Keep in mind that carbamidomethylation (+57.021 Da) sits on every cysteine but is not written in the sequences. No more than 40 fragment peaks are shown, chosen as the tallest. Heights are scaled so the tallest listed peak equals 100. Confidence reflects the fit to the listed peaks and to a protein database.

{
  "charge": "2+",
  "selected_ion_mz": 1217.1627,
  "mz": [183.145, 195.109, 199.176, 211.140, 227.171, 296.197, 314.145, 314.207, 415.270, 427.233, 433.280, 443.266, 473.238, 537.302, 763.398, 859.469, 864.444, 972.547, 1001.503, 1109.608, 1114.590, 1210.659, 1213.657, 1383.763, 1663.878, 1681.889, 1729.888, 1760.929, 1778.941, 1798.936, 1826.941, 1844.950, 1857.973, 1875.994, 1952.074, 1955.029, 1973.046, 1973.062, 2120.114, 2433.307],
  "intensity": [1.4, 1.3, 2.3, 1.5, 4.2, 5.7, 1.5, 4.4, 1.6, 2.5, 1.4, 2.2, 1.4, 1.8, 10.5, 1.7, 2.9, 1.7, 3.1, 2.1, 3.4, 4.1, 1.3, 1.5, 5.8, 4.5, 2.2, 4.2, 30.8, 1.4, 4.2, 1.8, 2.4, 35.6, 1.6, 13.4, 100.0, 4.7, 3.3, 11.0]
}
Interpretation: ILSFPPPPSNGLVLHTPENLYK - near certain, 99%
Molecular formula: C115H177N27O31; Intensity explained: 85%; Bonds covered: 12 of 21; Neutral mass: 2432.311 Da
Annotation:
m/z 1973.05: y18
m/z 1875.99: y17
m/z 1778.94: y16
m/z 1955.03: y18-H2O
m/z 2433.31: precursor
m/z 763.40: y6
m/z 1663.88: y15-H2O
m/z 296.20: b3-H2O
m/z 1681.89: y15
m/z 314.21: b3
m/z 1760.93: y16-H2O
m/z 1114.59: y9
m/z 2120.11: y19
m/z 1001.50: y8
m/z 864.44: y7
m/z 1857.97: y17-H2O
m/z 443.27: b4-H2O
m/z 537.30: y4
m/z 1383.76: y12
m/z 1213.66: y10

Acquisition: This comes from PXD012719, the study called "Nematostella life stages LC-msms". Biological source: Nematostella vectensis. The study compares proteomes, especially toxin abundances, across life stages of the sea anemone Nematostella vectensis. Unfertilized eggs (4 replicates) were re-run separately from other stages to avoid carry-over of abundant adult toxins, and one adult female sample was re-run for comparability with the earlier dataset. Protein digestion was performed with trypsin. MS used: Q Exactive. Fragment peaks have been charge-reduced to 1+ wherever their charge could be determined.